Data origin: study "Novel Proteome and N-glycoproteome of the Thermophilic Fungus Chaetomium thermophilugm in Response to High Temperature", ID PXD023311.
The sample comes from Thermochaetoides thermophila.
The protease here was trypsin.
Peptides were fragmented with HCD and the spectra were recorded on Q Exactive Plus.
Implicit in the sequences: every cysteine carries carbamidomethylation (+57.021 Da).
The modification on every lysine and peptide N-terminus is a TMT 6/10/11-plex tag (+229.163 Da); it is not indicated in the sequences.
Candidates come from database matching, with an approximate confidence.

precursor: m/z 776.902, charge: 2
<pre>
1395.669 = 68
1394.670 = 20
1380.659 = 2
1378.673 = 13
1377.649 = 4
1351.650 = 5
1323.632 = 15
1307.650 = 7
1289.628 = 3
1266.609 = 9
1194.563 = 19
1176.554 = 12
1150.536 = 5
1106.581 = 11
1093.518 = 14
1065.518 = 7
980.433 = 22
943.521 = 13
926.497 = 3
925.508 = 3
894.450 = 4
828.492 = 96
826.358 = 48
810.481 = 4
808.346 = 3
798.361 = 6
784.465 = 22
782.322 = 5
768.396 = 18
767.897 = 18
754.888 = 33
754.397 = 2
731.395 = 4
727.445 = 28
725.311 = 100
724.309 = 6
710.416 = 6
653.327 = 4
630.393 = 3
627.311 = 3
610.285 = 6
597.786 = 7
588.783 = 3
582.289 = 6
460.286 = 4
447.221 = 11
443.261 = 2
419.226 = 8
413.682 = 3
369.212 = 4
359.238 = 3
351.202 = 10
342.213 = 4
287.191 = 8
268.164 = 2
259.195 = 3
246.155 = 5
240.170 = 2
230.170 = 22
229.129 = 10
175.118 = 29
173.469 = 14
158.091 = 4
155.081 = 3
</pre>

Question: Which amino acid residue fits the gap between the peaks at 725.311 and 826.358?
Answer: The gap equals 101.047 and corresponds to threonine (T), which has a residue mass of 101.048.

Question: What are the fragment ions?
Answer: 175.118: y1 | 246.155: y2 | 359.238: y3 | 460.286: y4 | 630.393: y6 | 727.445: y7 | 828.492: y8 | 943.521: y9 | 1106.581: y10 | 1266.609: y11 | 287.191: b1 | 447.221: b2 | 610.285: b3 | 725.311: b4 | 826.358: b5 | 980.433: b7 | 1093.518: b8 | 1194.563: b9 | 1307.650: b10 | 1378.673: b11 | 158.091: y1-NH3 | 229.129: y2-NH3 | 342.213: y3-NH3 | 443.261: y4-NH3 | 710.416: y7-NH3 | 810.481: y8-H2O | 925.508: y9-H2O | 926.497: y9-NH3 | 808.346: b5-H2O | 1176.554: b9-H2O | 1289.628: b10-H2O | 259.195: a1 | 419.226: a2 | 582.289: a3 | 798.361: a5 | 1065.518: a8 | 767.897: prec-H2O++ | 155.081: PG internal | 268.164: PGL internal | 369.212: TPGL internal | 230.170: cleaved tag | 768.396: prec-H2O++ isotope

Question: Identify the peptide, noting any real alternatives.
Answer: GCYDTPGLTIAR 99%

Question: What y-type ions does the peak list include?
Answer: y1, y2, y3, y4, y6, y7, y8, y9, y10 and y11.

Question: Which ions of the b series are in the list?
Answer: b1, b2, b3, b4, b5, b7, b8, b9, b10 and b11.

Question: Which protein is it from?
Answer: Argininosuccinate synthase (CTHT_0016030, G0S254, Chaetomium thermophilum), residues 303 to 314.

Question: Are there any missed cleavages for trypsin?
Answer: Missed cleavages: none.